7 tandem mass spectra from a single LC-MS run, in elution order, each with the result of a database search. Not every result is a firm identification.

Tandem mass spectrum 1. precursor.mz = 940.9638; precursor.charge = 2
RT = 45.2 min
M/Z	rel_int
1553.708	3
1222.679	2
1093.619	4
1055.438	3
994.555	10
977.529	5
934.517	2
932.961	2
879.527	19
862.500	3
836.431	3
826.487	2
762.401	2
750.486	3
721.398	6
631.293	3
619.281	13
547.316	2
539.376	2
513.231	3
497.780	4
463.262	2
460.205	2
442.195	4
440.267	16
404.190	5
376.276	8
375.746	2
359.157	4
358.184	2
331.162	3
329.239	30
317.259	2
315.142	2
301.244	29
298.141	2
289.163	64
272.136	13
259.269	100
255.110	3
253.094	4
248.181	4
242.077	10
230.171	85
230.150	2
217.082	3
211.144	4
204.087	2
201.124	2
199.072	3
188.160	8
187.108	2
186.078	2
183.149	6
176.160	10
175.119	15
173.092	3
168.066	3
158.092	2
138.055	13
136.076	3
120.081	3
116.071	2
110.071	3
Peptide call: (tmt)-VPLATDGTYN(deam)NTN(deam)NR - 0.95
Formula: C76[13C]4H126N21[15N]O30 | Matched intensity: 45%
Peak identities: immonium Y = 136.076, y1-NH3 = 158.092, y1 = 175.119, cleaved tag = 230.171, y2-NH3 = 272.136, y2 = 289.163, a1 = 301.244, b1 = 329.239, y3 = 404.190, b3 = 539.376, y5 = 619.281, b6 = 826.487, y9 = 1055.438

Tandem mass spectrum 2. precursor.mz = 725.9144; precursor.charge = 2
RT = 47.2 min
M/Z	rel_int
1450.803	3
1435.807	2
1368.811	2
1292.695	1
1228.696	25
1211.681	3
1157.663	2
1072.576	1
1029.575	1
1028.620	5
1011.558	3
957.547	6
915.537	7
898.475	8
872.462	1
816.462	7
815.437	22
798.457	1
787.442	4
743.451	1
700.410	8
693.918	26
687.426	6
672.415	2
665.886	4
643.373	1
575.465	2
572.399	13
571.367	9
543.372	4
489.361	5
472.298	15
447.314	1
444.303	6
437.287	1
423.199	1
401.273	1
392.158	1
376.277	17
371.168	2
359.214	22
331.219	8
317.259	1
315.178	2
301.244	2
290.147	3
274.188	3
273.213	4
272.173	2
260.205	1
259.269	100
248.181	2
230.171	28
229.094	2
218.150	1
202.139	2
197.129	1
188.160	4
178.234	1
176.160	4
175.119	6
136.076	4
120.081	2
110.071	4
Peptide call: (tmt)-EIVEN(deam)M(ox)IK(tmt) - 0.99
Formula: C58[13C]8H113N11[15N]2O20S | Matched intensity: 49%
Peak identities: cleaved tag = 230.171, a1 = 331.219, b1 = 359.214, y1 = 376.277, a2 = 444.303, b2 = 472.298, y2 = 489.361, a3 = 543.372, b3 = 571.367, y3-CH4SO = 572.399, a4 = 672.415, y4-CH4SO = 687.426, precursor-CH4SO^2 = 693.918, b4 = 700.410, a5 = 787.442, b5 = 815.437, b6-CH4SO = 898.475, y6-CH4SO = 915.537, b7-CH4SO = 1011.558, y7-CH4SO = 1028.620

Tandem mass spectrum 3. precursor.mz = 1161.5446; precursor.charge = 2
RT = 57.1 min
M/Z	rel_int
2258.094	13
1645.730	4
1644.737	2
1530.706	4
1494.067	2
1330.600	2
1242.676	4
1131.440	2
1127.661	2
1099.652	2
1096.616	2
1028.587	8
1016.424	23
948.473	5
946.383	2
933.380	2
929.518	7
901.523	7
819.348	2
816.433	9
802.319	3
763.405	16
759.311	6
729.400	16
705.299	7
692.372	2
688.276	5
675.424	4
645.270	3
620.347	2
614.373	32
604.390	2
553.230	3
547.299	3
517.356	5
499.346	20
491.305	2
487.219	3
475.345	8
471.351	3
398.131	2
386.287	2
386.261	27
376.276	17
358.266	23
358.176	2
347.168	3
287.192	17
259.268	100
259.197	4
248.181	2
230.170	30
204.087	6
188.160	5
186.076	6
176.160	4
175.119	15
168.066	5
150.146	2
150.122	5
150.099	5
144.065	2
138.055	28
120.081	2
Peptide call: (tmt)-GVLN(deam)DSIVVDM(ox)NNPTC(cam)GDR - 0.99
Formula: C91[13C]4H157N26[15N]O36S2 | Matched intensity: 49%
Peak identities: y1 = 175.119, cleaved tag = 230.170, a1 = 259.197, b1 = 287.192, y3 = 347.168, a2 = 358.266, b2 = 386.261, a3 = 471.351, b3 = 499.346, b4 = 614.373, y6-NH3 = 688.276, y6 = 705.299, b5 = 729.400, y7-NH3 = 802.319, b6 = 816.433, y7 = 819.348, a7 = 901.523, b7 = 929.518, y8 = 933.380, y9-CH4SO = 1016.424, b8 = 1028.587, a9 = 1099.652, b9 = 1127.661, b10 = 1242.676, y15-CH4SO = 1644.737, y15-CH4SO isotope = 1645.730

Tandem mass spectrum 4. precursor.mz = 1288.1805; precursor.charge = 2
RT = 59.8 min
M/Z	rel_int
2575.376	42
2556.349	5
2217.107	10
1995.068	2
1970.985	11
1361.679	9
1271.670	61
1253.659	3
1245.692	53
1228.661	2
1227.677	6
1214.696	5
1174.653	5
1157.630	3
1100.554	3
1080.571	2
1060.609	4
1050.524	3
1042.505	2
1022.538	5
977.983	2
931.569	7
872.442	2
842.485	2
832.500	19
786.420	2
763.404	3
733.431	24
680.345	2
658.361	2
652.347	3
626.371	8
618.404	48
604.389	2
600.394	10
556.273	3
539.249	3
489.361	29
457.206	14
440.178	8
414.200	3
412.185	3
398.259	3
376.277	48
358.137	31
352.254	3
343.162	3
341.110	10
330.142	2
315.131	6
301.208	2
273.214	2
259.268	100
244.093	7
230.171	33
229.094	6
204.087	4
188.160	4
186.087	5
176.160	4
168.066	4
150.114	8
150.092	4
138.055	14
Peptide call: (tmt)-AVEEAGIEPVDRPEIDVEK(tmt) and a sodium ion in place of a proton (+21.982 Da), position not fixed by the fragments - 0.40
Peak identities: cleaved tag = 230.171, a1 = 273.214, b1 = 301.208, y1 = 376.277, y3 = 604.389, b4 = 658.361, b6 = 786.420, y5 = 832.500, b14^2 = 872.442, b16-NH3^2 = 977.983, a8 = 1022.538, b8 = 1050.524, b18^2 = 1100.554, y8 = 1214.696, b11 = 1361.679, precursor = 2575.376

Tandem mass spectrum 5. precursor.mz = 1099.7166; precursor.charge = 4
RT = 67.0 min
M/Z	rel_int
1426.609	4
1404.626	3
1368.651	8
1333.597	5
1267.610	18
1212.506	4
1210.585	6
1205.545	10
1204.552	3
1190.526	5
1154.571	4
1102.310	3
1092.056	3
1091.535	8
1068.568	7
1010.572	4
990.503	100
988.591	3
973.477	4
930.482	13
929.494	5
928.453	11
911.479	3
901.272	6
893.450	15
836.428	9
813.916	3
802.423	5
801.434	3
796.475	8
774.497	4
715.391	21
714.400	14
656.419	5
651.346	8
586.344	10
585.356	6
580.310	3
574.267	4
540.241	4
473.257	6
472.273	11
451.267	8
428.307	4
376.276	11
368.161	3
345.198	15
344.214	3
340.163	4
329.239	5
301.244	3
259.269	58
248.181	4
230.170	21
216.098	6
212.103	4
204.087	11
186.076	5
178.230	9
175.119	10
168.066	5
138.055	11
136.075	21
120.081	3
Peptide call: (tmt)-NQLESQC(cam)DQ(deam)SNDN(deam)GEM(ox)GAYFGYSGQTGGYPGGQAEYLR - 0.40; or (tmt)-NQLESQC(cam)DQSN(deam)DN(deam)GEM(ox)GAYFGYSGQTGGYPGGQAEYLR - 0.25; or (tmt)-NQLESQC(cam)DQ(deam)SN(deam)DNGEM(ox)GAYFGYSGQTGGYPGGQAEYLR - 0.05; or (tmt)-N(deam)QLESQC(cam)DQSNDN(deam)GEM(ox)GAYFGYSGQTGGYPGGQAEYLR - 0.05
Peak identities, assuming the first: immonium F = 120.081, immonium Y = 136.075, y1 = 175.119, internal-PGG = 212.103, internal-SQ = 216.098, cleaved tag = 230.170, internal-PGGQ = 340.163, b1 = 344.214, internal-YFG = 368.161, y3 = 451.267, b2 = 472.273, internal-PGGQAE = 540.241, y4 = 580.310, b3 = 585.356, y5 = 651.346, b4 = 714.400, b5 = 801.434, y7 = 836.428, y8 = 893.450, b6-H2O = 911.479, b6 = 929.494, y9-NH3 = 973.477, y9 = 990.503, b8 = 1204.552, y11 = 1210.585, y12 = 1267.610, b9 = 1333.597, y13 = 1368.651

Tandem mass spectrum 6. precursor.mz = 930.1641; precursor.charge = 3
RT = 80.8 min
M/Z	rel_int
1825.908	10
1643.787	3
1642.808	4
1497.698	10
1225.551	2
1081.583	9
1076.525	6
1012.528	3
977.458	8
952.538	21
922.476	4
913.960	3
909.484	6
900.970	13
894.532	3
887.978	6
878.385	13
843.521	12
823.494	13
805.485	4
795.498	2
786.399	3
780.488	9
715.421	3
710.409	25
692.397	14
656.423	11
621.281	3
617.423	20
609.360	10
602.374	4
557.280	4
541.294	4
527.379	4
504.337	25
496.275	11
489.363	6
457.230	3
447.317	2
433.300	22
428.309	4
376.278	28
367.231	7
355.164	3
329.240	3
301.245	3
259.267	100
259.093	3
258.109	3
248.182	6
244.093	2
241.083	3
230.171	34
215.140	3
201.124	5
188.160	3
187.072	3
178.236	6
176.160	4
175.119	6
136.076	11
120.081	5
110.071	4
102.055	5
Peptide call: (tmt)-M(ox)EN(deam)QEVVLSIDAIQEPEQIK(tmt) - 0.85
Formula: C115[13C]8H204N26[15N]2O42S | Matched intensity: 24%
Peak identities: immonium E = 102.055, cleaved tag = 230.171, y1 = 376.278, y2 = 489.363, b3-CH4SO = 557.280, y3 = 617.423, b3 = 621.281, y5 = 843.521, b5 = 878.385, b6 = 977.458, b7-CH4SO = 1012.528, b7 = 1076.525

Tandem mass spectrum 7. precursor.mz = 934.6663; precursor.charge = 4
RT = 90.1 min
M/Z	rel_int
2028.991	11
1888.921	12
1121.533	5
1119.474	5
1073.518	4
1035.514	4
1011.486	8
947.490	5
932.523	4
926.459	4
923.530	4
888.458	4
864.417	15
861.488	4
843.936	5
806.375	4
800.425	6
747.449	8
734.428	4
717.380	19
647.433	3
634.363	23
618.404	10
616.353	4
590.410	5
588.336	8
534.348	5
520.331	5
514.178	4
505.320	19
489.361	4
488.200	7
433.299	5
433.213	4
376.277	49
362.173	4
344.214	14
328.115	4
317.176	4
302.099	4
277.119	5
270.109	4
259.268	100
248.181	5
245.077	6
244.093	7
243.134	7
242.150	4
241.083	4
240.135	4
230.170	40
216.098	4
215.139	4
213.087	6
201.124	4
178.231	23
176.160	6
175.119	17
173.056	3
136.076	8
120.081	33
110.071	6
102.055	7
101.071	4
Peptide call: (tmt)-NPFEM(ox)FFGGSQ(deam)PN(deam)GEDEAESQEEANIEEK(tmt) - 0.30; or (tmt)-NPFEM(ox)FFGGSQPN(deam)GEDEAESQ(deam)EEANIEEK(tmt) - 0.30; or (tmt)-NPFEM(ox)FFGGSQPN(deam)GEDEAESQEEANIEEK(tmt) picked at isotope +1 - 0.20
Peak identities, assuming the first: immonium Q = 101.071, immonium E = 102.055, immonium F = 120.081, cleaved tag = 230.170, internal-PN(deam)G = 270.109, internal-N(deam)GE = 302.099, b1 = 344.214, y1 = 376.277, y2 = 505.320, internal-PN(deam)GED = 514.178, b3 = 588.336, y3-H2O = 616.353, y3 = 634.363, b4 = 717.380, y4 = 747.449, y5 = 861.488, b5 = 864.417, y6 = 932.523, b6-CH4SO = 947.490, b6 = 1011.486

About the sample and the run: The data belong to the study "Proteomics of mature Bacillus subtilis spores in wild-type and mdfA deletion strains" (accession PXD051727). Taxonomy: Bacillus subtilis PY79. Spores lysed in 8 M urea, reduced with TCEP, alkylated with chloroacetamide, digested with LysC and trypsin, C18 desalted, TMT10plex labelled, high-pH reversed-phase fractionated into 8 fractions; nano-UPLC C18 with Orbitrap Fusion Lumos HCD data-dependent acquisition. Sample conditions: strain: PY79; material: mature spores; extract: high pH reversed-phase peptide fraction; fraction: 1. The enzyme used for digestion was trypsin.